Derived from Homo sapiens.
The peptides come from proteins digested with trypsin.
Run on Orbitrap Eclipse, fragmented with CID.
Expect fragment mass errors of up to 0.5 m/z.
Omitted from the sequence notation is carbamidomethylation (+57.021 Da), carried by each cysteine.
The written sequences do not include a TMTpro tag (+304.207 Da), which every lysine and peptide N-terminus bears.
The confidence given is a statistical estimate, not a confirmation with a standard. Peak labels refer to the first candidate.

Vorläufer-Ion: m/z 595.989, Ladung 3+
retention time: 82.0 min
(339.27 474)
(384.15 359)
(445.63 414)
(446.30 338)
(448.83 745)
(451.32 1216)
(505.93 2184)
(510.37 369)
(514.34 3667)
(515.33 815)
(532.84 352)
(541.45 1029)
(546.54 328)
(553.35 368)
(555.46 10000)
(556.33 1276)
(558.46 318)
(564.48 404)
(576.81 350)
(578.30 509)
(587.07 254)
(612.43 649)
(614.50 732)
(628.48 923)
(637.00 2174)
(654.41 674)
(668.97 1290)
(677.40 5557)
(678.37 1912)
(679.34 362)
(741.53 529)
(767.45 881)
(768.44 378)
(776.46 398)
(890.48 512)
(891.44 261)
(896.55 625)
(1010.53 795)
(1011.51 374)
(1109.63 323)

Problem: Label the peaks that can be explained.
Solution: [(339.27, "y5++"), (505.93, "b5++"), (510.37, "y8++"), (514.34, "y4"), (515.33, "y4 13C"), (555.46, "b6++"), (637.00, "b7++"), (654.41, "b2"), (677.40, "y5"), (678.37, "y5 13C"), (767.45, "b3"), (768.44, "b3 13C"), (776.46, "y6"), (890.48, "y7"), (891.44, "y7 13C"), (896.55, "b4"), (1010.53, "b5"), (1011.51, "b5 13C"), (1109.63, "b6")]

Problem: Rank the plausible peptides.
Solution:
#1 WYLENVYPELR (0.99)

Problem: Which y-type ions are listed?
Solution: y4, y5, y6, y7 and y8.

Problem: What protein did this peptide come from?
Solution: Polypeptide N-acetylgalactosaminyltransferase 2 (GALNT2, Q10471), residues 428 to 438.